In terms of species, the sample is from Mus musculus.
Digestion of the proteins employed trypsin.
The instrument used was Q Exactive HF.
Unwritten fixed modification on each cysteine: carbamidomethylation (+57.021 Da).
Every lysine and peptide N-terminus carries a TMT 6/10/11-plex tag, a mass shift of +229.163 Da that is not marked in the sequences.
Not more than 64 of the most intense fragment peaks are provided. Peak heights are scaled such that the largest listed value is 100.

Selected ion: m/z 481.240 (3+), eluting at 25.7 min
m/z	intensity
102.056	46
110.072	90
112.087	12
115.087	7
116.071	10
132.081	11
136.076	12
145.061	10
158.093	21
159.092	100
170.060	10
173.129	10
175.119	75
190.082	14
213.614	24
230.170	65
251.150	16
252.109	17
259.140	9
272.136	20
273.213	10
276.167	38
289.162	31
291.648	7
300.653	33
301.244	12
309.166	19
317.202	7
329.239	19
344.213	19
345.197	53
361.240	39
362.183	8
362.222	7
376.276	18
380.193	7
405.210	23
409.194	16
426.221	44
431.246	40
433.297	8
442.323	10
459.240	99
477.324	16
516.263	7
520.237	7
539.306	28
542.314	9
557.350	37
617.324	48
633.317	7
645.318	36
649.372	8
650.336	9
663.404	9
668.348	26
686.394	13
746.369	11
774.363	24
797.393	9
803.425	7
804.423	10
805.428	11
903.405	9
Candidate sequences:
* DNWEELHNR [confident, 99%]
Molecular formula: C59[13C]4H93N18[15N]O20
Explained intensity: 67%
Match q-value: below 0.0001
Source protein: Puromycin-sensitive aminopeptidase (Npepps, Q11011)
Protein positions: 834-842
Neutral mass: 1440.698 Da
Labelled peaks: 175.119 = y1+ +R, 289.162 = y2+ +N, 426.221 = y3+ +H, 213.614 = y3++, 539.306 = y4+ +L, 668.348 = y5+ +E, 797.393 = y6+ +E, 345.197 = b1+ +D, 459.240 = b2+ +N, 645.318 = b3+ +W, 774.363 = b4+ +E, 903.405 = b5+ +E, 158.093 = y1-NH3+, 272.136 = y2-NH3+, 409.194 = y3-NH3+, 650.336 = y5-H2O+, 317.202 = a1+, 431.246 = a2+, 617.324 = a3+, 746.369 = a4+, 251.150 = internal-LH, 252.109 = internal-HN, 362.183 = internal-ELH-H2O, 380.193 = internal-ELH, 102.056 = immonium E, 110.072 = immonium H, 112.087 = immonium R-NH3, 159.092 = immonium W, 230.170 = cleaved tag